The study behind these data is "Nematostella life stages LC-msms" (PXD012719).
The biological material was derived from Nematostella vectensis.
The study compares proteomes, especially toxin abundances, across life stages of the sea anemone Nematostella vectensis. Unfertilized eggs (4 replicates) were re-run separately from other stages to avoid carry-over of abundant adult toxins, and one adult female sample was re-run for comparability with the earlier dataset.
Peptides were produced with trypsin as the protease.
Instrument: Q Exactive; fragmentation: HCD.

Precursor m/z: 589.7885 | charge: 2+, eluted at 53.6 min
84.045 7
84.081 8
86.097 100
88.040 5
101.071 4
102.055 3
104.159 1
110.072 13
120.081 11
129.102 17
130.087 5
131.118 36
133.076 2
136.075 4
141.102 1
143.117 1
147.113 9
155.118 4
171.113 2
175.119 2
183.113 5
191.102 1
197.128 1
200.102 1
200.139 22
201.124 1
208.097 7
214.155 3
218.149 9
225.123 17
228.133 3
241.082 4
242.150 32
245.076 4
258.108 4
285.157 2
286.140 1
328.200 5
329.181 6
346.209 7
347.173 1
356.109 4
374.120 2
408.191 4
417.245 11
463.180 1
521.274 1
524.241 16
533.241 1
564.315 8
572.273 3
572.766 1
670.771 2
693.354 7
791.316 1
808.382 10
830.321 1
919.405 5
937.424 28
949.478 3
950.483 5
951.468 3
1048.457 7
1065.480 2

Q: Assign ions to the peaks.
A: 147.113 [y1 +K], 218.149 [y2 +A], 346.209 [y3 +Q], 417.245 [y4 +A], 564.315 [y5 +F], 693.354 [y6 +E], 808.382 [y7 +D], 937.424 [y8 +E], 1065.480 [y9 +Q], 533.241 [y9^2], 242.150 [b2 +LQ], 129.102 [y1-18], 130.087 [y1-17], 200.139 [y2-18], 201.124 [y2-17], 328.200 [y3-18], 329.181 [y3-17], 919.405 [y8-18], 1048.457 [y9-17], 524.241 [y9-18^2], 225.123 [b2-17], 214.155 [a2], 200.102 [internal AQ], 245.076 [internal ED], 258.108 [internal QE], 347.173 [internal FAQ], 356.109 [internal EDE-18], 374.120 [internal EDE], 463.180 [internal DEFA], 84.045 [immonium E-18], 84.081 [immonium K-17], 86.097 [immonium L/I], 88.040 [immonium D], 101.071 [immonium Q], 102.055 [immonium E], 120.081 [immonium F]

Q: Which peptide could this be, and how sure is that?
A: LQEDEFAQAK
Reliability: 0.99

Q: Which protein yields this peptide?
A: isocitrate lyase (NEMVEDRAFT_v1g179675, A7RM89), residues 365 to 374.

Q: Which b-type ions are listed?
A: b2.

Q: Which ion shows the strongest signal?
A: The peak at m/z 86.097 comes from immonium L/I, that is, the immonium ion of leucine or isoleucine.

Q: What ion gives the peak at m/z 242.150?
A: m/z 242.150 is assigned as b2, that is, the first 2 residues (LQ), charge 1+.